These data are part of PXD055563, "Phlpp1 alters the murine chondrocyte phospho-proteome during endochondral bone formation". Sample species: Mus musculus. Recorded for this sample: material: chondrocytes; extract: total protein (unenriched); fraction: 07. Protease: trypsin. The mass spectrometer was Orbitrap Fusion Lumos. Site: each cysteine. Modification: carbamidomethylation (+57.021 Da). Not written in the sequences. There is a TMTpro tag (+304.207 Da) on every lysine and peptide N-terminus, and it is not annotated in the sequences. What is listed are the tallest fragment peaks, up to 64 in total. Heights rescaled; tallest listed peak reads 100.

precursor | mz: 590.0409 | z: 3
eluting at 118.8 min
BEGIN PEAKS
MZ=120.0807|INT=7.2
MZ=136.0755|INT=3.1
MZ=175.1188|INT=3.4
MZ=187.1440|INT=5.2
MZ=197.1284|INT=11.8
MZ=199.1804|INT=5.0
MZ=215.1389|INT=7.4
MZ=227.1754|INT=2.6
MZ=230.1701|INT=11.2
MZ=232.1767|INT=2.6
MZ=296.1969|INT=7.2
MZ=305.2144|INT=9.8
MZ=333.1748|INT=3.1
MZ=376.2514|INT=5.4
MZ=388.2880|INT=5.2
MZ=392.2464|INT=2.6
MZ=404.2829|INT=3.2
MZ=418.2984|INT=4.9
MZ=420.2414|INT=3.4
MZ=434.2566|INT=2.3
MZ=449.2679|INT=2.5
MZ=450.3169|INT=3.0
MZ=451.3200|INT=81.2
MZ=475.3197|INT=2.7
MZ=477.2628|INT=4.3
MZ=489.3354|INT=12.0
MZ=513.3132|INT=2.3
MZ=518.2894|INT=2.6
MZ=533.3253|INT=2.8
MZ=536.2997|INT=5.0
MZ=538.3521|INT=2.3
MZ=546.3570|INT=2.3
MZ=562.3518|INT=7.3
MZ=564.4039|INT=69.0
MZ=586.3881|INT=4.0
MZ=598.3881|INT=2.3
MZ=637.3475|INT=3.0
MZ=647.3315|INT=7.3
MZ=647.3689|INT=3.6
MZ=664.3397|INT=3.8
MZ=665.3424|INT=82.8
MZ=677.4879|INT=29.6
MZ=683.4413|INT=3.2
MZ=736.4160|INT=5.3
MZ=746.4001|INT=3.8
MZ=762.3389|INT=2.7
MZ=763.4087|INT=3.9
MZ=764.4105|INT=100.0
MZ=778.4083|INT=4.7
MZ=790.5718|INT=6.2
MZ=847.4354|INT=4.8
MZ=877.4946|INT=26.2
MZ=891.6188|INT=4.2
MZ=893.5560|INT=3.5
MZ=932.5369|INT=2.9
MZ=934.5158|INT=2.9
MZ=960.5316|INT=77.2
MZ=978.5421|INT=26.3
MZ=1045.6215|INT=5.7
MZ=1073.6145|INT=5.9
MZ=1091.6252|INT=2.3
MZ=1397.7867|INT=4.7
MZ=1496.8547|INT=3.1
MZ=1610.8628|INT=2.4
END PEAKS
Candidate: SGSEVLTLLLK, 0.99
Molecular formula: C68[13C]14H144N14[15N]4O23
Error: +0.3 ppm
Matched intensity: 79%
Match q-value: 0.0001
Protein: Telomere-associated protein RIF1 (Rif1, Q6PR54)
Location: 518-528
Observed mass: 1767.101 Da
Fragment assignments: 187.14 internal-LT-CO, 197.13 internal-LT-H2O, 199.18 internal-LL-CO, 215.14 internal-LT, 227.18 internal-LL, 305.21 intact tag, 392.25 b1, 449.27 b2, 451.32 y1, 518.29 b3-H2O, 536.30 b3, 564.40 y2, 637.35 a4, 647.33 b4-H2O, 665.34 b4, 677.49 y3, 736.42 a5, 746.40 b5-H2O, 764.41 b5, 790.57 y4, 877.49 b6, 891.62 y5, 960.53 b7-H2O, 978.54 b7, 1073.61 b8-H2O, 1091.63 b8